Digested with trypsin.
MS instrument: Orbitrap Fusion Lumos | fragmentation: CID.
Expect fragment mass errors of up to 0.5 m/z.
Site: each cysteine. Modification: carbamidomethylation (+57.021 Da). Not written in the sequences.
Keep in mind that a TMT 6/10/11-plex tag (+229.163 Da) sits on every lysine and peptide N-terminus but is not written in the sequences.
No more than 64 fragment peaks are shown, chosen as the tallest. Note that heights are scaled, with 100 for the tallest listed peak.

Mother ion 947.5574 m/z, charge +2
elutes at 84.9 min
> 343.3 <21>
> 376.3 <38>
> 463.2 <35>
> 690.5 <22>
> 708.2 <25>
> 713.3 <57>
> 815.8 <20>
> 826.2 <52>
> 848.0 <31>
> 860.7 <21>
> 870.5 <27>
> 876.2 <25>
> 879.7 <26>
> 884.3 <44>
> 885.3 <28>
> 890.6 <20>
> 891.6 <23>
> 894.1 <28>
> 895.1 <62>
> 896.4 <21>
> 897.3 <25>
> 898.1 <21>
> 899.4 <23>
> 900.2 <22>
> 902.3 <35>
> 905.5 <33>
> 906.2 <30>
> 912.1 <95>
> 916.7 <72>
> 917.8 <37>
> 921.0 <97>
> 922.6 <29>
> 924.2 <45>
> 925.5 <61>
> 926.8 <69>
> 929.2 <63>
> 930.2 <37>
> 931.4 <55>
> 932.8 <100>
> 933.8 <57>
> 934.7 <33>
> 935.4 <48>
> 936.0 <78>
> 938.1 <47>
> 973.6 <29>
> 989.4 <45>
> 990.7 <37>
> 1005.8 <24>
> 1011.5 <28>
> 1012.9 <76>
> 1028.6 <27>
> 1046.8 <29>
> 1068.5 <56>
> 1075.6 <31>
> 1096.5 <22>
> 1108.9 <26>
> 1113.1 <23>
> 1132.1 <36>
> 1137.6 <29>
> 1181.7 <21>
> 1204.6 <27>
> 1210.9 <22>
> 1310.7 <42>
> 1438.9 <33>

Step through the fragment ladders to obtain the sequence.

From precursor m/z 947.5574 and charge 2+, the neutral mass comes to 1893.100 Da.

y series (read from the C-terminus; start 19.018, water plus a proton):
y1 376.3: +357.3 = K(+229.16)
y2 463.2: +86.9 = S
y4 690.5: +227.3 = tentatively A + R, or L/I + N, or Q + V, order unknown
y6 905.5: +215.0 = tentatively N + T, or Q + S, order unknown
y7 1068.5: +163.0 = Y
y8 1181.7: +113.2 = L/I
y9 1310.7: +129.0 = E
y10 1438.9: +128.2 = Q
Whole peptide (MH+) minus the last y ion: 455.2 = tentatively E + P, or L/I + L/I, after taking off the terminal +229.16, order unknown

The b ions, taken from the N-terminus, build up from a proton (1.007):
b1 343.3: +342.3 = L/I with the terminal +229.16
b(n) 713.3: +370.0 = a gap, not read here
b(n) 826.2: +112.9 = L/I
b(n) 989.4: +163.2 = Y
b(n) 1204.6: +215.2 = tentatively N + T, or Q + S, order unknown

The complement of y 1438.9 lies 112.9 from b 343.3: L/I

These singly charged ions give only part of the sequence: LLQELY(215.2 Da)(227.3 Da)SK. L stands for leucine or isoleucine, which have the same mass.

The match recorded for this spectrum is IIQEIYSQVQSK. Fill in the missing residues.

- SQ: calculated 215.091, observed 215.2
- VQ: calculated 227.127, observed 227.3
Calculated mass 1893.098 Da; observed 1893.100 Da.

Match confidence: very high
Labelled peaks: y1 376.3, y2 463.2, y4 690.5, y6 905.5, y7 1068.5, y8 1181.7, y9 1310.7, y10 1438.9, b1 343.3, b4 713.3, b5 826.2, b6 989.4, b8 1204.6